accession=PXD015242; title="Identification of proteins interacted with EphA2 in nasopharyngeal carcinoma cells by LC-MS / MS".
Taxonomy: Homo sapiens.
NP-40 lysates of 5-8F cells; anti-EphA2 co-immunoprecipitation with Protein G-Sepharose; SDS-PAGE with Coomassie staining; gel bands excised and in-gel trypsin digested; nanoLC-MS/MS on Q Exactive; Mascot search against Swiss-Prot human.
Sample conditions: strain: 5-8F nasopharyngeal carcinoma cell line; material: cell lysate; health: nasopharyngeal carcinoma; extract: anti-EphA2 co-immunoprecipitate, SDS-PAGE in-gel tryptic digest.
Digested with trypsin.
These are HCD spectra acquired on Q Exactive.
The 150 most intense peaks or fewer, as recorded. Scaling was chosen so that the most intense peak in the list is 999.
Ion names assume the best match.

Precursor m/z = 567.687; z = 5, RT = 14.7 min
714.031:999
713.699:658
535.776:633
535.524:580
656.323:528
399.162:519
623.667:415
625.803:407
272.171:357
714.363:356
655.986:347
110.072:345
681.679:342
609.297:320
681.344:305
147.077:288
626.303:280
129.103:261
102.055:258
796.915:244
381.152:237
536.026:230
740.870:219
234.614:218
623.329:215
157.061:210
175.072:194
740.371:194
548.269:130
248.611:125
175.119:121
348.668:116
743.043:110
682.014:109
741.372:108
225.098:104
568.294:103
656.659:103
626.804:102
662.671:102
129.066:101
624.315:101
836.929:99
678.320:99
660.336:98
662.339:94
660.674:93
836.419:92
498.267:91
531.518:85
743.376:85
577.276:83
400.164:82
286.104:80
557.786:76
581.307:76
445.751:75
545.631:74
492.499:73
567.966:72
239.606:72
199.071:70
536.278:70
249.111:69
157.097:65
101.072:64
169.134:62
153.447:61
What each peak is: 175.12 [y1] | 577.28 [y10^2] | 625.80 [y11^2] | 740.37 [y13^2] | 796.92 [y14^2] | 681.34 [y19^3] | 713.70 [y20^3] | 225.10 [b2] | 399.16 [b4] | 248.61 [b5^2] | 609.30 [b6] | 348.67 [b7^2] | 662.34 [b20^3] | 381.15 [b4-H2O] | 239.61 [b5-H2O^2] | 678.32 [b7-H2O] | 581.31 [a6] | 102.06 [imm(E)] | 110.07 [imm(H)] | 249.11 [b5^2+i] | 400.16 [b4+i] | 626.30 [y11^2+i] | 626.80 [y11^2+2i] | 662.67 [b20^3+i] | 681.68 [y19^3+i] | 682.01 [y19^3+2i] | 714.03 [y20^3+i] | 714.36 [y20^3+2i] | 740.87 [y13^2+i] | 741.37 [y13^2+2i]
Rank 1: HSSSPLSPGGPTHLTKPTTTSSSERER (90%)
Calculated mass: 2833.3955 Da
Share of listed intensity explained: 52%
Bonds covered: 12 of 26
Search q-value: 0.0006
Source protein: Nuclear receptor corepressor 2 (NCOR2, Q9Y618)
Residues: 1772-1798